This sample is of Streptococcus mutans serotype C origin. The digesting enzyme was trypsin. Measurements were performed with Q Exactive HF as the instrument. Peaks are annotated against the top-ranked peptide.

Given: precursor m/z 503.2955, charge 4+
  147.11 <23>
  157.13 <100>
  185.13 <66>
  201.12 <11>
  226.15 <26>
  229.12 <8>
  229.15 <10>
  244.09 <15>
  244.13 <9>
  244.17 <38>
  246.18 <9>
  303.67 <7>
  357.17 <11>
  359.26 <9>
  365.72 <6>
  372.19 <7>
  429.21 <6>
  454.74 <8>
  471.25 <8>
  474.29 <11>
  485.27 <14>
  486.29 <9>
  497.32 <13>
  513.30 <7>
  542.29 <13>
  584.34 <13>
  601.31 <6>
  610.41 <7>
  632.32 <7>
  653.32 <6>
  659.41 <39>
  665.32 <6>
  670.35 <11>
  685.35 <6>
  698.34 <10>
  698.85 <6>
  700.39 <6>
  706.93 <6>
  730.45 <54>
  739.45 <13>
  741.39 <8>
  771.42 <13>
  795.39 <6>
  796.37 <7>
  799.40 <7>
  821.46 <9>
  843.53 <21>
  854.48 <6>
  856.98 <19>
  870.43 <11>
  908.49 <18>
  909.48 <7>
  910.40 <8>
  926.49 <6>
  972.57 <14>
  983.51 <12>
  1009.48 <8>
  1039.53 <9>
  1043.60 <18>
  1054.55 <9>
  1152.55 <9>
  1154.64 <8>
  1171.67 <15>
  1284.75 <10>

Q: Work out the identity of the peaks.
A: y1 +K (147.11); y2 +V (246.18); y3 +I (359.26); y4 +D (474.29); y6 +GK (659.41); y7 +A (730.45); y7(2+) (365.72); y8 +I (843.53); y9 +E (972.57); y10 +A (1043.60); y11 +Q (1171.67); y12 +I (1284.75); y13(2+) +K (706.93); y15(2+) +ND (821.46); y16(2+) +A (856.98); b2 +IA (185.13); y2-NH3 (229.15); y10-H2O(2+) (513.30); y11-NH3 (1154.64); a2 (157.13); internal DI-CO (201.12); internal DI (229.12); internal DK (244.13); internal AGKD (372.19); internal ANDK (429.21); internal NDKI (471.25); internal DKIQ (485.27)

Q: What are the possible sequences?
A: IALANDKIQAEIAGKDIVK
ID confidence: firm, 99%

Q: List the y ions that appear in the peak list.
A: y1, y2, y3, y4, y6, y7, y8, y9, y10, y11, y12, y13, y15 and y16.

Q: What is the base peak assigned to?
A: For m/z 157.13, the assignment is a2: the first 2 residues (IA), charge 1+, minus CO.

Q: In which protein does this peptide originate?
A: Leucine--tRNA ligase (leuS, A0AAX1K271), residues 801 to 819.

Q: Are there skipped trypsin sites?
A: Missed cleavage count: 2; located after K7 and K15.